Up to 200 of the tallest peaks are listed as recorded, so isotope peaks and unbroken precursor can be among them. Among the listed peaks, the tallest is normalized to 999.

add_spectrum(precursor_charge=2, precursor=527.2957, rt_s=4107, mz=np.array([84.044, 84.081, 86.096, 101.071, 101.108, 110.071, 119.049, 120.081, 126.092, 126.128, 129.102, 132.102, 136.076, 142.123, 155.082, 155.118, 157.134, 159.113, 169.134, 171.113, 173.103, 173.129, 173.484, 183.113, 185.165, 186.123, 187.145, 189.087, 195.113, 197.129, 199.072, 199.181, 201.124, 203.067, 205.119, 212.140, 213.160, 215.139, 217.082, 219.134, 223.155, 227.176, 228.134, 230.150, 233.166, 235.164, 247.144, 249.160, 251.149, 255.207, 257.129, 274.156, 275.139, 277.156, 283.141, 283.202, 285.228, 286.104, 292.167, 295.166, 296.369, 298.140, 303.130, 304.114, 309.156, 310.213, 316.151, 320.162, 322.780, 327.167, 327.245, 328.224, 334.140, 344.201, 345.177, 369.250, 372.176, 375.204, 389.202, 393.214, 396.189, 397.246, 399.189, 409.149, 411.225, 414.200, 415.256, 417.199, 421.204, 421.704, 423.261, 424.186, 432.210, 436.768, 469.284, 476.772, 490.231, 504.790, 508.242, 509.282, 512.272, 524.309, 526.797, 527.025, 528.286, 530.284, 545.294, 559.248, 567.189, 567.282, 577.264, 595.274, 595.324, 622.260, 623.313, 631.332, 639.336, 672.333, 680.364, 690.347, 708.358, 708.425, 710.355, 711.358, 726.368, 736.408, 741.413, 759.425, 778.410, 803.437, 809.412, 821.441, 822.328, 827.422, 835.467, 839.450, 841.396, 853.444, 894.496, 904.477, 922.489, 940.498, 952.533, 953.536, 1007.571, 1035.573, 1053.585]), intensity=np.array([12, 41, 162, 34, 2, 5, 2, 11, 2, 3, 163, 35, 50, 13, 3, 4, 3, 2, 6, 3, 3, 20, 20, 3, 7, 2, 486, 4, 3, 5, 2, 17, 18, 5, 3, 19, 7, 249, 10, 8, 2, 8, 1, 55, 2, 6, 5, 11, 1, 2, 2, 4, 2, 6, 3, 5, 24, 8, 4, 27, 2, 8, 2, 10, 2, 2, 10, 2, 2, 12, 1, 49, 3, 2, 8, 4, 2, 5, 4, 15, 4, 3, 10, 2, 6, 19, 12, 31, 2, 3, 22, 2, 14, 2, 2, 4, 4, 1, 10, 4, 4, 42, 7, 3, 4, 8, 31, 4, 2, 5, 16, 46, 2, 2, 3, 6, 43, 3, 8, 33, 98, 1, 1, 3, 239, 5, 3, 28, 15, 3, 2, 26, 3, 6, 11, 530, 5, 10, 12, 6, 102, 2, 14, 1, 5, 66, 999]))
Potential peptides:
1. TLLSDTKYL (confidence 0.99)
Mods: none | Precursor mass error: +1.4 ppm | Intensity explained: 82% | Backbone bonds with an ion: 8 of 8 | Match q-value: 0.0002 | Source protein: Importin-7 (IPO7, O95373) | Protein positions: 707-715
Matched peaks:
| m/z | ion |
|---|---|
| 1053.59 | p |
| 839.45 | y7 |
| 187.15 | a2 |
| 215.14 | b2 |
| 726.37 | y6 |
| 86.10 | imm. L/I |
| 922.49 | b8 |
| 708.36 | y6-H2O |
| 230.15 | int. TK |
| 136.08 | imm. Y |
| 328.22 | b3 |
| 639.34 | y5 |
| 524.31 | y4 |
| 84.08 | imm. K-NH3 |
| 132.10 | y1 |
| 417.20 | int. LSDT |
| 759.43 | b7 |
| 295.17 | y2 |
| 821.44 | y7-H2O |
| 423.26 | y3 |
| 173.13 | int. LS-CO |
| 212.14 | int. TK-H2O |
| 201.12 | int. LS |
| 199.18 | int. LL-CO |
| 393.21 | int. TKY |
| 432.21 | int. SDTK |
| 952.53 | y8 |
| 415.26 | b4 |
| 894.50 | a8 |
| 327.17 | int. DTK-H2O |
| 316.15 | int. LSD |
| 304.11 | int. SDT |
| 217.08 | int. DT |
| 508.24 | int. DTKY |
| 345.18 | int. DTK |
| 286.10 | int. SDT-H2O |
| 227.18 | int. LL |
| 530.28 | b5 |
| 298.14 | int. LSD-H2O |
| 631.33 | b6 |
| 904.48 | b8-H2O |
| 277.16 | y2-H2O |
| 411.23 | y7-H2O 2+ |
| 203.07 | int. SD |
| 375.20 | int. TKY-H2O |
| 197.13 | b2-H2O |
| 189.09 | int. DT-CO |
| 512.27 | b5-H2O |
| 476.77 | y8 2+ |
| 292.17 | int. KY |
| 183.11 | int. LS-H2O |
| 741.41 | b7-H2O |
| 397.25 | b4-H2O |
| 310.21 | b3-H2O |
| 101.11 | imm. K |
| 199.07 | int. DT-H2O |
| 953.54 | y8 M+1 |

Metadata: Sample species: Homo sapiens. Sample conditions: run type: fraction series; strain: SK-N-MC expressing HLA-A*02:01; material: cells; health: Ewing sarcoma; treatment: untreated; extract: HLA class I peptides (bb7.2 immunoprecipitation); fraction: 4. Which protease was used? None; the peptides were measured undigested. Mass spectrometer: Orbitrap Fusion.